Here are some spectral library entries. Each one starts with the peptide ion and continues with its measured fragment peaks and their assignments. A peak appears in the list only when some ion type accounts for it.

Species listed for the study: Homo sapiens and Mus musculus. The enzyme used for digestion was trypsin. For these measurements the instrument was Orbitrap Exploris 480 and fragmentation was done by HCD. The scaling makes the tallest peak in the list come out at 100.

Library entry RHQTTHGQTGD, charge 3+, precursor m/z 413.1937
m/z 134.045: 100 (y_1)
m/z 147.587: 17 (b_2^2+)
m/z 159.077: 16 (int(TG))
m/z 173.056: 8 (y_2-18)
m/z 191.066: 30 (y_2)
m/z 195.088: 12 (int(HG))
m/z 211.617: 12 (b_3^2+)
m/z 294.167: 22 (b_2)
m/z 372.189: 12 (b_6-18^2+)
m/z 372.682: 8 (b_6-17^2+)
m/z 381.194: 29 (b_6^2+)
m/z 400.699: 11 (b_7-18^2+)
m/z 409.704: 44 (b_7^2+)
m/z 473.733: 34 (b_8^2+)
m/z 515.254: 21 (b_9-18^2+)
m/z 606.306: 13 (b_5-18)
m/z 624.319: 29 (b_5)
m/z 818.397: 14 (b_7)
Probability: 99%